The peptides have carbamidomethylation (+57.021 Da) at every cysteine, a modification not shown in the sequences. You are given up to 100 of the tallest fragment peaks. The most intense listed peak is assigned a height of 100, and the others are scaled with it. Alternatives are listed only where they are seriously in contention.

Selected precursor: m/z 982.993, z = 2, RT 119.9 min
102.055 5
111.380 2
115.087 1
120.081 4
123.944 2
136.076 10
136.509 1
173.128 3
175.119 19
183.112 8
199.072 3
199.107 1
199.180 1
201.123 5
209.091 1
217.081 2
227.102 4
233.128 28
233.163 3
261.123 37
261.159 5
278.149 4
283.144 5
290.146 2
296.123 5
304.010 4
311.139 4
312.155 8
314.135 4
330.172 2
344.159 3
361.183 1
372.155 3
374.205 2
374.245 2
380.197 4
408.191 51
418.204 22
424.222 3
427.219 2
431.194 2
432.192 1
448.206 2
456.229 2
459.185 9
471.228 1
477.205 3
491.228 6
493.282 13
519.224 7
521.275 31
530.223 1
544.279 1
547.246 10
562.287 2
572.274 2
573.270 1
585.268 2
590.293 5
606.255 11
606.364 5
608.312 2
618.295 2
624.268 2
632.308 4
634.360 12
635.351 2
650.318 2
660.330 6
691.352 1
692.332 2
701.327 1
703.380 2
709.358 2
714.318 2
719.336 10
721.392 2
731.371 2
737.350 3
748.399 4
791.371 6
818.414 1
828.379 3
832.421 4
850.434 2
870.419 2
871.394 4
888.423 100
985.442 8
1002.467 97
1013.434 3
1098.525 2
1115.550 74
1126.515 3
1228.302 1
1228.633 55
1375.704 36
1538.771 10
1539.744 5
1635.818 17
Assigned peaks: 102.06 is immonium E, 120.08 is immonium F, 136.08 is immonium Y, 173.13 is a2, 175.12 is y1, 183.11 is b2-18, 199.07 is int. SE-18, 199.11 is int. EP-28, 201.12 is b2, 209.09 is int. EP-18, 217.08 is int. SE, 227.10 is int. EP, 233.13 is int. PY-28, 233.16 is int. FL-28, 261.12 is int. PY, 261.16 is int. FL, 283.14 is int. YF-28, 290.15 is y2, 296.12 is int. SEP-18, 311.14 is int. YF, 312.16 is b3-18, 314.14 is int. SEP, 344.16 is y3-17, 361.18 is y3, 374.25 is int. FLI, 408.19 is int. PYF, 418.20 is y4, 424.22 is int. YFL, 427.22 is b4, 431.19 is int. MLEG, 456.23 is int. INPM, 471.23 is int. PMLE, 521.28 is int. PYFL, 530.22 is y5-17, 547.25 is y5, 572.27 is b5-18, 634.36 is int. PYFLI, 660.33 is y6, 709.36 is a6, 719.34 is b6-18, 737.35 is b6, 748.40 is int. PYFLIN, 791.37 is y7, 818.41 is y14^2, 832.42 is b7-18, 850.43 is b7, 870.42 is y8-18, 871.39 is y8-17, 888.42 is y8, 985.44 is y9-17, 1002.47 is y9, 1098.53 is y10-17, 1115.55 is y10, 1228.63 is y11, 1375.70 is y12, 1538.77 is y13, 1635.82 is y14
Putative peptide: LSEPYFLINPMLEGADR
Match confidence: secure
Modifications: none | Molecular formula: C89H137N21O27S | Matched intensity: 85% | Protein match: NADH dehydrogenase subunit G (nuoG, A0AAI8MLV2) | Location: 789-805 | Species: Helicobacter cinaedi | Measured neutral mass: 1963.971 Da

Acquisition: Organism: Helicobacter cinaedi CCUG 18818 = ATCC BAA-847. Experimental condition: strain: ATCC BAA-847. Proteolytic enzyme: trypsin. These spectra were measured on Q Exactive HF.